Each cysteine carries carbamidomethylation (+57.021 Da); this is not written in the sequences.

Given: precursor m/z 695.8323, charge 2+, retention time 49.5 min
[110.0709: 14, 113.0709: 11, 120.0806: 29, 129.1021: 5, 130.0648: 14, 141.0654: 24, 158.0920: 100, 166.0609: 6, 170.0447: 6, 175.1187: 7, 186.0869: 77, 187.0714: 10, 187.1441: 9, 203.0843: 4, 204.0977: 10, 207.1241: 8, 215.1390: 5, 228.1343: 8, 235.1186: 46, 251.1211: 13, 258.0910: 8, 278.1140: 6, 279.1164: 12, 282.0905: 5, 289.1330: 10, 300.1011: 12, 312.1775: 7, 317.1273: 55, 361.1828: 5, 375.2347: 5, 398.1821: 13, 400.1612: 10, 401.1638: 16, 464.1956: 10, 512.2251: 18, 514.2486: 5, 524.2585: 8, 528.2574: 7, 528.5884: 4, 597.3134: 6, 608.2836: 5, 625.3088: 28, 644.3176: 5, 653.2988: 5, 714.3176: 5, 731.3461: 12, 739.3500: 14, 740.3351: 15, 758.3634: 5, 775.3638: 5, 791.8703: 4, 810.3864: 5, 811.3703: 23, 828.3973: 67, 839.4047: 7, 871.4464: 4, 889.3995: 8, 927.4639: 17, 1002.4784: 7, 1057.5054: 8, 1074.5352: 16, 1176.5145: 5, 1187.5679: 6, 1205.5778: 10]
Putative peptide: NAMFVPHYNLNA
Posterior probability: 99%
Modified residues: none
Calculated monoisotopic mass: 1389.6500 Da
Precursor error: +0.1 ppm
Explained intensity: 73%
Bond coverage: 6 of 11
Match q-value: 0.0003
Peptide ends: one end was not made by the enzyme
Stretches of unproven order: N1-A2, H7-L10, N11-A12
Interpreted peaks: 110.0709 = imm. H, 120.0806 = imm. F, 158.0920 = a2, 186.0869 = b2, 187.0714 = y2-NH3, 203.0843 = int AM, 204.0977 = y2, 207.1241 = int PH-CO, 228.1343 = int NL, 235.1186 = int PH, 251.1211 = int MF-CO, 278.1140 = int YN, 279.1164 = int MF, 289.1330 = a3, 300.1011 = b3-NH3, 317.1273 = b3, 398.1821 = int PHY, 464.1956 = b4, 512.2251 = int PHYN, 528.2574 = int HYNL, 625.3088 = int PHYNL, 714.3176 = y6-NH3, 731.3461 = y6, 739.3500 = int PHYNLN, 811.3703 = y7-NH3, 828.3973 = y7, 927.4639 = y8, 1057.5054 = y9-NH3, 1074.5352 = y9, 1187.5679 = b10, 1205.5778 = y10

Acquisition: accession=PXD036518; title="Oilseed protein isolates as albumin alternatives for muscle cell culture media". Experimental condition: organism: Glycine max; material: soybean protein isolate; extract: alkaline extraction, acid precipitation, soluble at pH 7.2, ultrafiltration 3 kDa. Proteins were proteolysed with trypsin. Tandem mass spectra were obtained on Orbitrap Exploris 480 by means of HCD fragmentation.